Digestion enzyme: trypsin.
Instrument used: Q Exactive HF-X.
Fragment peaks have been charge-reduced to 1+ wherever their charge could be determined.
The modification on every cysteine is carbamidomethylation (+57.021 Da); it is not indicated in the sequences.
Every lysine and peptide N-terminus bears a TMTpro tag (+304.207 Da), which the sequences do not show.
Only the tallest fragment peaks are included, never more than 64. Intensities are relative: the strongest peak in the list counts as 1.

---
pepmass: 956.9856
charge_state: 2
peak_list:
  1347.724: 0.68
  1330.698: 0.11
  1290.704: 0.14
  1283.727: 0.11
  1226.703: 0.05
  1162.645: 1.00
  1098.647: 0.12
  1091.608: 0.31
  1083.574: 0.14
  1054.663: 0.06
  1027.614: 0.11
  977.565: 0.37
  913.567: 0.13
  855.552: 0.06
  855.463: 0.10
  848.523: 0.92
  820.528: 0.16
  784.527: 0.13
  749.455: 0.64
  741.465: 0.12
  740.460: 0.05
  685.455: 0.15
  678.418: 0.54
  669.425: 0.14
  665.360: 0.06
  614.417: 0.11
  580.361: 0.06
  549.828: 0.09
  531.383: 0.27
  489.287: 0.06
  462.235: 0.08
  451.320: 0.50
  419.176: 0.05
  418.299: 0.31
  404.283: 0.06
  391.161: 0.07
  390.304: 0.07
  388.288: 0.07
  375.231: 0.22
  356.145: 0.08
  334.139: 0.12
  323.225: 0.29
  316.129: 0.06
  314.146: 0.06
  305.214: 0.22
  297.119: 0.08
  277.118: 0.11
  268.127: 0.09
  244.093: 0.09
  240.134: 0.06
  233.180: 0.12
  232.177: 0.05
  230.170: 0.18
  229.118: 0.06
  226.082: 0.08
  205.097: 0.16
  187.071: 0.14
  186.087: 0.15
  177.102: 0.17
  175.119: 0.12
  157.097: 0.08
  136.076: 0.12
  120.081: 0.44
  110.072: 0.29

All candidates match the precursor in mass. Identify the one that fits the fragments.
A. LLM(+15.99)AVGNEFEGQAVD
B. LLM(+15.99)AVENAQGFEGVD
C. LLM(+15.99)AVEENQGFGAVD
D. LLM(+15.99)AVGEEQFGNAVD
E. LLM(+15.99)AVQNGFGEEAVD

B

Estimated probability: 99%
Ion assignments: immonium F = 120.081, internal GV = 157.097, internal GF-CO = 177.102, internal NA = 186.087, internal EG = 187.071, internal GF = 205.097, internal EN-H2O = 226.082, internal VE = 229.118, internal EN = 244.093, internal FE = 277.118, intact tag = 305.214, internal NAQ = 314.146, internal GFE-H2O = 316.129, internal GFE = 334.139, a1+ = 390.304, internal GFEG = 391.161, b1+ = 418.299, y4+ = 419.176, b2+ = 531.383, b3-CH4SO+ = 614.417, b3+ = 678.418, b4-CH4SO+ = 685.455, b4+ = 749.455, b5-CH4SO+ = 784.527, a5+ = 820.528, b5+ = 848.523, b6-CH4SO+ = 913.567, b6+ = 977.565, b7-CH4SO+ = 1027.614, b7+ = 1091.608, b8-CH4SO+ = 1098.647, b8+ = 1162.645, b9-CH4SO+ = 1226.703, b10-CH4SO+ = 1283.727, b9+ = 1290.704, b10-NH3+ = 1330.698, b10+ = 1347.724